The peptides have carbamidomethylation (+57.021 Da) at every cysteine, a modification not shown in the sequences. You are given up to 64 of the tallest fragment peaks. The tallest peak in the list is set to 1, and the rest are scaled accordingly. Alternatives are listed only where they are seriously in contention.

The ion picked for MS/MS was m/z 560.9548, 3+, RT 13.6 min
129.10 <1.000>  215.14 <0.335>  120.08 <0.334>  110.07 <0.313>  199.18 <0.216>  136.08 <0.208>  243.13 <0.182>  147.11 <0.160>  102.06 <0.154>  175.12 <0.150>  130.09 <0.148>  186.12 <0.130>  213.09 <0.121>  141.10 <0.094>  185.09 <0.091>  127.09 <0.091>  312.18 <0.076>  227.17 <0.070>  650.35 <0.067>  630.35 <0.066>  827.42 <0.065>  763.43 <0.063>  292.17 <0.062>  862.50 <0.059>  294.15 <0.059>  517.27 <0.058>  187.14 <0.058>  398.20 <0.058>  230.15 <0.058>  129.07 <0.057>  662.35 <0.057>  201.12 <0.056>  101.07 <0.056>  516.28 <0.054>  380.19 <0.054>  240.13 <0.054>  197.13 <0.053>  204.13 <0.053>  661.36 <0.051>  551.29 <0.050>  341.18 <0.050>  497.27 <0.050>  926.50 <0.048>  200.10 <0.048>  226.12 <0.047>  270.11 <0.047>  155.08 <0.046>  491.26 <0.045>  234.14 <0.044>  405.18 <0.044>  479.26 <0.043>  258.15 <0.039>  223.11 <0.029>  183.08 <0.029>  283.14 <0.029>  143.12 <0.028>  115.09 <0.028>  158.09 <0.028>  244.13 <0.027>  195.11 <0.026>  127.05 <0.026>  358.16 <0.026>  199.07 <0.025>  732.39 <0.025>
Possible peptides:
- LEDPDGKVLYKEM[+15.9949]K (prob. 0.99)
Formula: C74H121N17O25S
Precursor error: -0.9 ppm
Protein: Transmembrane emp24 domain-containing protein 7 (TMED7, Q9Y3B3)
Residues: 77-90
Observed mass: 1679.843 Da
Fragment annotation:
129.10 → y1-H2O+
215.14 → a2+
136.08 → imm(Y)
243.13 → b2+
147.11 → y1+
102.06 → imm(E)
130.09 → y1-NH3+
650.35 → y5-CH4SO+
630.35 → y11-CH4SO++
827.42 → y6+
862.50 → y7-CH4SO+
294.15 → y2+
398.20 → internal PDGK
230.15 → y2-CH4SO+
662.35 → y11++
551.29 → y4+
497.27 → internal PDGKV
926.50 → y7+
270.11 → internal PDG
405.18 → y3-H2O+
358.16 → b3+

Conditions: The sample originates from Homo sapiens. Sample details: strain: HUVEC (primary human umbilical vein endothelial cells); material: endothelial cells; treatment: interleukin 1-beta; extract: cytoplasmic fraction; method: Q Exactive, data-dependent acquisition, label-free. For digestion, trypsin was used. Fragmented by HCD.